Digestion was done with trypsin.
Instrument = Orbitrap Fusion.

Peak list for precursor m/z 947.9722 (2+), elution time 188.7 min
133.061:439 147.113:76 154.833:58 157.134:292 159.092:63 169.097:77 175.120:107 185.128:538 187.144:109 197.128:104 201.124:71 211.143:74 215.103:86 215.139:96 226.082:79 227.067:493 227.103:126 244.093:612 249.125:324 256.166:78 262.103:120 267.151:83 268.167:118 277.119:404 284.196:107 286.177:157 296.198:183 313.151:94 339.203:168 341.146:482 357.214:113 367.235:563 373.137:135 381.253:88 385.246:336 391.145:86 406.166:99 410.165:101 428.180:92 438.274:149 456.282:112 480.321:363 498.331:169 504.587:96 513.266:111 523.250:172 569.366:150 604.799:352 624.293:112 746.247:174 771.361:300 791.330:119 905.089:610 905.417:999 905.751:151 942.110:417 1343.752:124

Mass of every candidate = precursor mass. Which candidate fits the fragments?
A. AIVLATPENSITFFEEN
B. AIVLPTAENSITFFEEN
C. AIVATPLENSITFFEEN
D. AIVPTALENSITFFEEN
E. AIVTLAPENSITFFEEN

Choose E, AIVTLAPENSITFFEEN. Matched b and y ions: 6 for A, 5 for B, 6 for C, 6 for D and 8 for E.

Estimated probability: 0.99
Assignments: y1 133.061, a2 157.134, b2 185.128, y2-18 244.093, y2 262.103, TLA-18 internal 268.167, b3 284.196, TLA internal 286.177, PEN internal 341.146, b4-18 367.235, y3-18 373.137, b4 385.246, y3 391.145, PENS internal 428.180, b5-18 480.321, b5 498.331, b6 569.366